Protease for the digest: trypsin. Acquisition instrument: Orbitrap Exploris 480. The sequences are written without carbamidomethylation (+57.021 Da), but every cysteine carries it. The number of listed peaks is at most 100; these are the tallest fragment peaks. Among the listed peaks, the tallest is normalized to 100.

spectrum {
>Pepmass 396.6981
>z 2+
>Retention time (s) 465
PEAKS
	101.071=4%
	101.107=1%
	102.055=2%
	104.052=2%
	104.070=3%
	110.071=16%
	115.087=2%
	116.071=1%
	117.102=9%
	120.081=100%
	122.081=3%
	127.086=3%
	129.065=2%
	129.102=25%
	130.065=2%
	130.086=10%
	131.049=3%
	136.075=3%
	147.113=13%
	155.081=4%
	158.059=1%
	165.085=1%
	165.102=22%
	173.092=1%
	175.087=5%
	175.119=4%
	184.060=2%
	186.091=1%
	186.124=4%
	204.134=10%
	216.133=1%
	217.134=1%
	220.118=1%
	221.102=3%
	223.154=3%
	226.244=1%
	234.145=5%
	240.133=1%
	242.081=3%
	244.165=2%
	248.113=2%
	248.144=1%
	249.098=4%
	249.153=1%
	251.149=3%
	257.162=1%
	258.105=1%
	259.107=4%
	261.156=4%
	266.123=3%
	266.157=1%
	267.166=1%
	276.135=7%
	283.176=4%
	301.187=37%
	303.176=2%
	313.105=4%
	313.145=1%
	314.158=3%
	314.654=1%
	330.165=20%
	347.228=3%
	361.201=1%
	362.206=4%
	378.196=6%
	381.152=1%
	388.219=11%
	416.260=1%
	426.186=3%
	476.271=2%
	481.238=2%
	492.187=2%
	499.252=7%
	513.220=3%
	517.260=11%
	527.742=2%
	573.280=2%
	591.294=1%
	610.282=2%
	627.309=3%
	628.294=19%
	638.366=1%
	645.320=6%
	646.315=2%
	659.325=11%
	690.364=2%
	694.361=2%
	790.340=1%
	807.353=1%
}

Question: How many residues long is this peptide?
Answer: Length: 7 residues.

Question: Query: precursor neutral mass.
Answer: Subtract 1.00728 from the m/z and multiply the result by 2: 791.382 Da.

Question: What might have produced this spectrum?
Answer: FQESPGK
Conf.: 0.99
Other possibilities: -

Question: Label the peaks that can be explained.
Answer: y1 +K = 147.113 | y2 +G = 204.134 | y3 +P = 301.187 | y4 +S = 388.219 | y5 +E = 517.260 | y6 +Q = 645.320 | b2 +FQ = 276.135 | y1-18 = 129.102 | y1-17 = 130.086 | y2-18 = 186.124 | y3-18 = 283.176 | y5-18 = 499.252 | y6-18 = 627.309 | y6-17 = 628.294 | y6-18^2 = 314.158 | y6-17^2 = 314.654 | b2-17 = 259.107 | internal PG-28 = 127.086 | internal PG = 155.081 | Q immonium = 101.071 | K immonium = 101.107 | E immonium = 102.055 | F immonium = 120.081

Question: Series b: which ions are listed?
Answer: b2.

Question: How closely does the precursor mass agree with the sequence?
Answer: By calculation the m/z is 396.6980, which means an error of +0.4 ppm.

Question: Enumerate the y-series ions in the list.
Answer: y1, y2, y3, y4, y5 and y6.